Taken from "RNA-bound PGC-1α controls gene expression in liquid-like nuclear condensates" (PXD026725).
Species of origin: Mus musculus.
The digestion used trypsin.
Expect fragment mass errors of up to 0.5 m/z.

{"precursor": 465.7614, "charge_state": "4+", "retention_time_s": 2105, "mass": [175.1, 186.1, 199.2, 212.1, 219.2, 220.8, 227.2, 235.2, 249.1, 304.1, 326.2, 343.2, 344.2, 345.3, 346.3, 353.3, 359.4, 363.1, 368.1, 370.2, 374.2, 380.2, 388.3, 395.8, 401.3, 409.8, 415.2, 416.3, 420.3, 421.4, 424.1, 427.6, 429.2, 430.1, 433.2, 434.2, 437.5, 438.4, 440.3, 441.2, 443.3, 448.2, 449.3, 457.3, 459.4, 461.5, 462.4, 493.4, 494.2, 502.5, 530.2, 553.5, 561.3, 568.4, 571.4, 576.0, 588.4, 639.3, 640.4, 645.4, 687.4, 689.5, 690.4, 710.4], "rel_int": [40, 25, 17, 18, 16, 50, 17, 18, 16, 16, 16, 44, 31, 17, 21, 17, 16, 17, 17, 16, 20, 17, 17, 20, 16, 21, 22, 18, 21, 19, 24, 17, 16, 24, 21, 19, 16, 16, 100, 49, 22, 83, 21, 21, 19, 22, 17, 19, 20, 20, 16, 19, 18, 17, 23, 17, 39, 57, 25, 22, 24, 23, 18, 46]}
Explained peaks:
175.1 → y1
343.2 → y3
440.3 → y4
220.8 → y4^2+
568.4 → y5
639.3 → y6
710.4 → y7
645.4 → y12^2+
443.3 → b5
571.4 → b6
502.5 → b10^2+
576.0 → b11^2+
186.1 → a2
461.5 → p-H2O^4+
640.4 → y6 isotope
Proposed sequence: GRATGKGFVEFAAKPPAR
Probability: 0.99
Alternative assignments: -
PTMs: none
Chemical formula: C84H134N26O22
Monoisotopic mass: 1859.0166 Da
Error: -0.1 ppm
Intensity explained: 34%
Backbone bonds with an ion: 9 of 17
From protein: Paraspeckle component 1 (Pspc1, Q8R326)
Residues: 192-209
Taxon: Mus musculus
Observed mass: 1859.016 Da